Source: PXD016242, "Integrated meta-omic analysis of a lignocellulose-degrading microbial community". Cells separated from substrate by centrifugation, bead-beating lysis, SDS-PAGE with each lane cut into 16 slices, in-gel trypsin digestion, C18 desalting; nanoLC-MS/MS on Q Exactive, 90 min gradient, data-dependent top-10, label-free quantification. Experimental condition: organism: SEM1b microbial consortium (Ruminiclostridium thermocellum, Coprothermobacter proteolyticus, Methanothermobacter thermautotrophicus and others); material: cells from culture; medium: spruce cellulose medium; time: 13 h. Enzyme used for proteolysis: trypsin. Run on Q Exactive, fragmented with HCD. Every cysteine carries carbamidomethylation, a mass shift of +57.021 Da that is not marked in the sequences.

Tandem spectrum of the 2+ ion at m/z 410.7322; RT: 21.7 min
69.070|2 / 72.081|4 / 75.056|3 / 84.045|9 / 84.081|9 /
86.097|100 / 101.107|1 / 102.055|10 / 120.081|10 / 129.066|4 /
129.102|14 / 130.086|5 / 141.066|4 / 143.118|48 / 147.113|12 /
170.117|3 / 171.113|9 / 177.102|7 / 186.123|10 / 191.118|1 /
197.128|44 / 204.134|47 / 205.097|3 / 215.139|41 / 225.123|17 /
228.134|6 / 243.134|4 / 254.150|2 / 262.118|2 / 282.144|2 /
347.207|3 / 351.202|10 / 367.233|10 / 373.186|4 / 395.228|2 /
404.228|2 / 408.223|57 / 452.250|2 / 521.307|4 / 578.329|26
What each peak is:
147.11	y1 +K
204.13	y2 +G
351.20	y3 +F
408.22	y4 +G
521.31	y5 +I
578.33	y6 +G
243.13	b2 +EL
129.10	y1-H2O
130.09	y1-NH3
186.12	y2-H2O
225.12	b2-H2O
282.14	b3-H2O
395.23	b4-H2O
452.25	b5-H2O
102.06	a1
215.14	a2
143.12	internal LG-CO
171.11	internal LG
177.10	internal GF-CO
205.10	internal GF
228.13	internal GIG
262.12	internal GFG
84.05	immonium E-H2O
84.08	immonium K-NH3
86.10	immonium L/I
101.11	immonium K
120.08	immonium F
Top hit: ELGIGFGK
Est. probability: 99%
Not ruled out: none in contention
Modifications: none
Calculated monoisotopic mass: 819.4491 Da
Error: +1.0 ppm
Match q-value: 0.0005
Residues whose order the peaks leave open: E1-L2